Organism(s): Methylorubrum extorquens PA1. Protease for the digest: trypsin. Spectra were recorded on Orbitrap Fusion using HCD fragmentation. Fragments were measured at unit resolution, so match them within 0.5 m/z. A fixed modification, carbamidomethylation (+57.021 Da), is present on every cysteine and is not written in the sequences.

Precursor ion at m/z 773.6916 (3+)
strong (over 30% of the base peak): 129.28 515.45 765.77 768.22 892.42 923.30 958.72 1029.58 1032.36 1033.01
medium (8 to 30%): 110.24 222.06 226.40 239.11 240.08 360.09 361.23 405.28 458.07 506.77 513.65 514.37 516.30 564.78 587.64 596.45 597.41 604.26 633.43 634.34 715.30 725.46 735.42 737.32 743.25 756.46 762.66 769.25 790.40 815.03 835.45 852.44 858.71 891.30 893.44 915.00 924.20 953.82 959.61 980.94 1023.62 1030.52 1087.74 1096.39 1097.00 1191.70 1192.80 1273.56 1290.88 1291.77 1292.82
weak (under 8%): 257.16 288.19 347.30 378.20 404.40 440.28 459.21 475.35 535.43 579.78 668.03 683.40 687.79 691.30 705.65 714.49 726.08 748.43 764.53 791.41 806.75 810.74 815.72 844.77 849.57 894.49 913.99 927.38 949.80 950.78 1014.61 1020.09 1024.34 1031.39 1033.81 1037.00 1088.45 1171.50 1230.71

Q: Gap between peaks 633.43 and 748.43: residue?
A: A difference of 115.00 is observed; it matches aspartate (D), residue mass 115.03.

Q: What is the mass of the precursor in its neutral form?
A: Evaluating 3 × (m/z − 1.00728) gives 2318.053 Da.

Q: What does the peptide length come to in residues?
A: Residue count: 22.

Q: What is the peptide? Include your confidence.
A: KQFAESVGENTVHGSDSADNAR [99%]

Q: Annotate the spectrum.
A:
y3: 360.09
y6: 633.43
y7: 748.43
y8: 835.45
y9: 892.42
y10: 1029.58
y10^2+: 515.45
y11^2+: 564.78
y15^2+: 765.77
y16^2+: 815.03
y17^2+: 858.71
y19^2+: 958.72
y20^2+: 1032.36
y21^2+: 1096.39
b2: 257.16
b2^2+: 129.28
b3: 404.40
b5: 604.26
b6: 691.30
b7: 790.40
b11: 1191.70
b11^2+: 596.45
b12: 1290.88
b13^2+: 714.49
b14^2+: 743.25
b19^2+: 980.94
y18^2+ or b18^2+: 923.30
immonium H: 110.24
b7 iso1: 791.41
y9 iso1: 893.44
y10 iso1: 1030.52
b11 iso1: 1192.80